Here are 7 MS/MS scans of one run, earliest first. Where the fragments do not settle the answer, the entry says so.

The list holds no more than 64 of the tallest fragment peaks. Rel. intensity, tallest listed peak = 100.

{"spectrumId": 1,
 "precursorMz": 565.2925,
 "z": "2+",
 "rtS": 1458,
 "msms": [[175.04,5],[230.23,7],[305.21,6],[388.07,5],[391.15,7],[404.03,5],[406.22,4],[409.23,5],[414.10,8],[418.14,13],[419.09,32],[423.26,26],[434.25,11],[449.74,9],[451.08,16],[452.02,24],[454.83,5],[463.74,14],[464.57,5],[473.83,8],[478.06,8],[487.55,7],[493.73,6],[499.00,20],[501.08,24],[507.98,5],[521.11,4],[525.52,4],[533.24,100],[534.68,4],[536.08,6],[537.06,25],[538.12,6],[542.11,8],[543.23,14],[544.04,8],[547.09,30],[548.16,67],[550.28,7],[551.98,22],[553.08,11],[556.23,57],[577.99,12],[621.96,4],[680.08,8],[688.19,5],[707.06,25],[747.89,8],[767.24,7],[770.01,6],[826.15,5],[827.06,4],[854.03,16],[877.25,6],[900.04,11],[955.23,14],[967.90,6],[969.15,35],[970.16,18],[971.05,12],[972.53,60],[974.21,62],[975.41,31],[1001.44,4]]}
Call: (+304.21)-GSEEFTR (0.90)
Matched peaks:
- 175.04: y1
- 551.98: y4
- 556.23: p-H2O++
- 577.99: b3
- 707.06: b4
- 826.15: a5
- 854.03: b5
- 955.23: b6

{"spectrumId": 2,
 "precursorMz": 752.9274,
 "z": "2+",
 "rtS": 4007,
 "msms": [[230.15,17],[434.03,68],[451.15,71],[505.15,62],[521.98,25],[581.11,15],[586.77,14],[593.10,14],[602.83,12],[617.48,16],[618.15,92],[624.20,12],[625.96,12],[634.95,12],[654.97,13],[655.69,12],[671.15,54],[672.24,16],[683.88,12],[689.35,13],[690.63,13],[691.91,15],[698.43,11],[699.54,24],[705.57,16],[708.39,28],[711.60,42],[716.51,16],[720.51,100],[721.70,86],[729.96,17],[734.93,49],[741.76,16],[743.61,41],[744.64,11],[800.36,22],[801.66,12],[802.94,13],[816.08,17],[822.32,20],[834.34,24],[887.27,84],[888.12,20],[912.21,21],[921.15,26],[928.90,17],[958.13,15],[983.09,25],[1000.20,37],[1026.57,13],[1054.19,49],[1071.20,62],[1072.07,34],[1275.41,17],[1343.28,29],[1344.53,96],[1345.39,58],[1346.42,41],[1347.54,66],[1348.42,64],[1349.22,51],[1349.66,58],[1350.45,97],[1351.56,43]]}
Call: (+304.21)-EAISEGYK(+304.21) (0.99)
Matched peaks:
- 434.03: b1
- 451.15: y1
- 505.15: b2
- 618.15: b3
- 671.15: y3
- 672.24: y3 isotope
- 743.61: p-H2O++
- 800.36: y4
- 834.34: b5
- 887.27: y5
- 888.12: y5 isotope
- 1000.20: y6
- 1054.19: b7
- 1071.20: y7
- 1072.07: y7 isotope

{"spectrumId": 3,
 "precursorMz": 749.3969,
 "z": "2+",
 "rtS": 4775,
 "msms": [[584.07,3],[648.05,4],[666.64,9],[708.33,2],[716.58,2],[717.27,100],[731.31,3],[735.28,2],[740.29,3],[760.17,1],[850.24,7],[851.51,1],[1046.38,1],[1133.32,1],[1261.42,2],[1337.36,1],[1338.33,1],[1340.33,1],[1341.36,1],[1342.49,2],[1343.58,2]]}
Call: (+304.21)-STLEDM(+15.99)INVR (0.60)
Matched peaks:
- 648.05: y5
- 717.27: b4-H2O
- 740.29: p-H2O++
- 850.24: b5

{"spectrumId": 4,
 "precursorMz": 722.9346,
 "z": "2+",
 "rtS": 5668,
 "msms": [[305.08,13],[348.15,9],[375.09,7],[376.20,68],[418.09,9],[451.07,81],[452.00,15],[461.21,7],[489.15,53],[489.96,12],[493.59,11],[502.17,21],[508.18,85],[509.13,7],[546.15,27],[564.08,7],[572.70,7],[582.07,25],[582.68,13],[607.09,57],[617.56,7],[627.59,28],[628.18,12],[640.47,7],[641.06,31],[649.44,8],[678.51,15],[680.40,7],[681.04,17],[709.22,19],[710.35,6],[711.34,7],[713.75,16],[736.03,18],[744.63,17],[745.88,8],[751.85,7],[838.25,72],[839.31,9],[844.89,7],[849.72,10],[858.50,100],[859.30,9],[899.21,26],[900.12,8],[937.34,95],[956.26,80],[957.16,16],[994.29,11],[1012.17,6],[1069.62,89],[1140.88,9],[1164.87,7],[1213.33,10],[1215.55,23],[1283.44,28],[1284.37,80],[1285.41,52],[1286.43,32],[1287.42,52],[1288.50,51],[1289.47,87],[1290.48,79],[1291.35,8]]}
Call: (+304.21)-ALGYEVGK(+304.21) (0.99)
Matched peaks:
- 348.15: a1
- 376.20: b1
- 451.07: y1
- 452.00: y1 isotope
- 461.21: a2
- 489.15: b2
- 489.96: b2 isotope
- 508.18: y2
- 509.13: y2 isotope
- 546.15: b3
- 607.09: y3
- 709.22: b4
- 710.35: b4 isotope
- 713.75: p-H2O++
- 736.03: y4
- 838.25: b5
- 839.31: b5 isotope
- 899.21: y5
- 900.12: y5 isotope
- 937.34: b6
- 956.26: y6
- 957.16: y6 isotope
- 994.29: b7
- 1069.62: y7

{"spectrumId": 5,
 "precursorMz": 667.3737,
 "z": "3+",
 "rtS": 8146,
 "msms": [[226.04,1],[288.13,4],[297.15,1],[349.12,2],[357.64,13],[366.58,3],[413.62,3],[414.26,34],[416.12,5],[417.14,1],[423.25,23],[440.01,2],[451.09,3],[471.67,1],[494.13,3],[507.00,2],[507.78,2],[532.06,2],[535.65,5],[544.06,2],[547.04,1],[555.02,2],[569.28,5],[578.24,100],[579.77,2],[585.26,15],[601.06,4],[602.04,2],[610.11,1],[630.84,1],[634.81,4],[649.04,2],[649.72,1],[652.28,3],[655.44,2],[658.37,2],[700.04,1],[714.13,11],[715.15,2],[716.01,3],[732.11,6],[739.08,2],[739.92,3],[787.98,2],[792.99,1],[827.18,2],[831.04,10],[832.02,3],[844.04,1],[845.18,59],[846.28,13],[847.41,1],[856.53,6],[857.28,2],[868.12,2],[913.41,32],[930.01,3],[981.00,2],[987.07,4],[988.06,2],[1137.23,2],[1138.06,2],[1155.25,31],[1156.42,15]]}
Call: (+304.21)-INVTIPAGVDDGQQLR (0.99)
Matched peaks:
- 423.25: b5++
- 494.13: y9++
- 535.65: b8++
- 578.24: y11++
- 585.26: b9++
- 601.06: y5
- 602.04: y5 isotope
- 634.81: y12++
- 714.13: b4-H2O
- 715.15: b4-H2O isotope
- 716.01: y6
- 732.11: b4
- 831.04: y7
- 832.02: y7 isotope
- 845.18: b5
- 846.28: b5 isotope
- 913.41: b15++
- 930.01: y8
- 987.07: y9
- 988.06: y9 isotope
- 1155.25: y11
- 1156.42: y11 isotope

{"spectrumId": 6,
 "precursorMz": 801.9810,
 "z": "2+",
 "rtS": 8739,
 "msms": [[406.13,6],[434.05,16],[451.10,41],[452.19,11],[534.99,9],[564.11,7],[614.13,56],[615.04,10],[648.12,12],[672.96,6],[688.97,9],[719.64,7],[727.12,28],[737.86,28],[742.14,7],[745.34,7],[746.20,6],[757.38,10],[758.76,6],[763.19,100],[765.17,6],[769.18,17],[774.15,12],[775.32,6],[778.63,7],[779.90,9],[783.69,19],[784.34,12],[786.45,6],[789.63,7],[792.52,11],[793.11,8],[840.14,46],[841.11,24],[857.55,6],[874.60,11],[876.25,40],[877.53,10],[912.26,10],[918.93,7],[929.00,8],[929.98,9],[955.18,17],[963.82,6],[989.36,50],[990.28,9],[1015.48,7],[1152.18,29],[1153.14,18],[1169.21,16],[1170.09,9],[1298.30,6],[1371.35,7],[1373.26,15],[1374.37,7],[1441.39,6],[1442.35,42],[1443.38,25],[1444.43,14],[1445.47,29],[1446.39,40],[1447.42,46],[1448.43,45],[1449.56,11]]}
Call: (+304.21)-ETIDLLYK(+304.21) (0.99)
Matched peaks:
- 406.13: a1
- 434.05: b1
- 451.10: y1
- 452.19: y1 isotope
- 534.99: b2
- 614.13: y2
- 615.04: y2 isotope
- 648.12: b3
- 727.12: y3
- 763.19: b4
- 840.14: y4
- 841.11: y4 isotope
- 876.25: b5
- 989.36: b6
- 990.28: b6 isotope

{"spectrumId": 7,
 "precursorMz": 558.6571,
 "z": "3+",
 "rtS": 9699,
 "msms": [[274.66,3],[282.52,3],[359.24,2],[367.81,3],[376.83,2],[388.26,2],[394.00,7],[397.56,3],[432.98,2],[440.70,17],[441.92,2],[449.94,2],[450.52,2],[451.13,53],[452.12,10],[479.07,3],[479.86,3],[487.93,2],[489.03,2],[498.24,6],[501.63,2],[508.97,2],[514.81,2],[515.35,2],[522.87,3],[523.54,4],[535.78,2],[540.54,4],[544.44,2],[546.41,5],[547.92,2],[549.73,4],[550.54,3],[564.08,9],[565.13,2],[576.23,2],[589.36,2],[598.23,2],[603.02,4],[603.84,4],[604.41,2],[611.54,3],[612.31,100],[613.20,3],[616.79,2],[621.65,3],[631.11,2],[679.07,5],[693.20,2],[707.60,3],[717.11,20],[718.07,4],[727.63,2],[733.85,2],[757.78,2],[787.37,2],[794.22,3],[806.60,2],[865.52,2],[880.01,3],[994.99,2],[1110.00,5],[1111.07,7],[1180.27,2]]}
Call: (+304.21)-IADIYDDLK(+304.21) (0.99)
Matched peaks:
- 282.52: y2++
- 397.56: y4++
- 440.70: b5++
- 451.13: y1
- 452.12: y1 isotope
- 479.07: y5++
- 489.03: b2
- 498.24: b6++
- 564.08: y2
- 565.13: y2 isotope
- 576.23: a3
- 612.31: b8++
- 679.07: y3
- 717.11: b4
- 718.07: b4 isotope
- 794.22: y4

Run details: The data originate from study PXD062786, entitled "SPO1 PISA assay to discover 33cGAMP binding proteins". This one is from Bacillus phage SPO1. Sample conditions: material: phage-infected cell lysate; extract: soluble protein after heat treatment (PISA); multiplexed conditions: buffer control, 3′3′-cGAMP 200 µM, 3′3′-cGG 200 µM; heat gradient 48–58 °C. The enzyme used for digestion was trypsin. The fragmentation method was CID, and the measurements were made on Orbitrap Eclipse. Expect fragment mass errors of up to 0.5 m/z.